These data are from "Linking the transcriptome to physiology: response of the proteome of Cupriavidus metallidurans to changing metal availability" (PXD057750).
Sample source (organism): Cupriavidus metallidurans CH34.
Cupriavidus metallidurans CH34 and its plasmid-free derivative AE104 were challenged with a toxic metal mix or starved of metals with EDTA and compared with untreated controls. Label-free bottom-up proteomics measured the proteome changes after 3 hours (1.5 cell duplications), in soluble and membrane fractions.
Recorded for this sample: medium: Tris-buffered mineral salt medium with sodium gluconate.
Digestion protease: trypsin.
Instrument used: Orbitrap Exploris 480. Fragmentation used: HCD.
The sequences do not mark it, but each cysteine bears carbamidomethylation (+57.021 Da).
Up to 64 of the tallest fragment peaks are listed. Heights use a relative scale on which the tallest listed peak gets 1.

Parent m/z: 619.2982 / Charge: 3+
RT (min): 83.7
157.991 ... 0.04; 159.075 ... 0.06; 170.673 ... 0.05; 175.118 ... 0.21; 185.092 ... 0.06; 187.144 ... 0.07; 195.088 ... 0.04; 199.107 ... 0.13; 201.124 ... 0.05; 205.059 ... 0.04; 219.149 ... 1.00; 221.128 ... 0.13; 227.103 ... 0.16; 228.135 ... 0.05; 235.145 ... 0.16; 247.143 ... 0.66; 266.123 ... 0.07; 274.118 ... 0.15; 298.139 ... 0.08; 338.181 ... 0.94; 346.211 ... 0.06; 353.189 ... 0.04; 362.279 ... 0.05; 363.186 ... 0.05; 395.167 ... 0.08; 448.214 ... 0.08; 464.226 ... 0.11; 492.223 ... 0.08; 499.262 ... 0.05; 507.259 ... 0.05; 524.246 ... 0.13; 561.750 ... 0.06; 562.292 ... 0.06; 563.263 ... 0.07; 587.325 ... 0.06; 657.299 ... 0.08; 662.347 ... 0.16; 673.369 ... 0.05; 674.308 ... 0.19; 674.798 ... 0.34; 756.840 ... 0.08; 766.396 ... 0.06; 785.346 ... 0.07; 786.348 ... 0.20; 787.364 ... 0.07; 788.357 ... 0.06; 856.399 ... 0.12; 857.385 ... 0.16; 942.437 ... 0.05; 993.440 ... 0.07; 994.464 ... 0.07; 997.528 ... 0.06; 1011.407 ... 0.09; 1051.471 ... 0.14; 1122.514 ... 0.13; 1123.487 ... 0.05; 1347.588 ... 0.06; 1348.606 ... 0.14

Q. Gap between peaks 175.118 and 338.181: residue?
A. Measured gap 163.063 versus residue mass 163.063: a match to tyrosine (Y).

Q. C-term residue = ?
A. R, that is, arginine.

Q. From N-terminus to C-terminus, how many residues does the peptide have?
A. 16 amino acid residues.

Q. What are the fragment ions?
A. y1 (175.118), y2 (338.181), y4 (524.246), y6 (785.346), y7 (856.399), y8 (993.440), y12 (1347.588), y12++ (674.308), b2 (247.143), b3 (346.211), a2 (219.149), int GH (195.088), int PE-CO (199.107), int PE (227.103), int AGH (266.123), int PEA (298.139), int EAGH (395.167)

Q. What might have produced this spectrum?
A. FVVYPEAGHAFNADYR, firm, 99%

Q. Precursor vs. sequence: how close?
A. That is an error of +2.1 ppm, since the calculated m/z is 619.2969.

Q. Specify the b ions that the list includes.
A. b2 and b3.

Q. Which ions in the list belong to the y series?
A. y1, y2, y4, y6, y7, y8 and y12.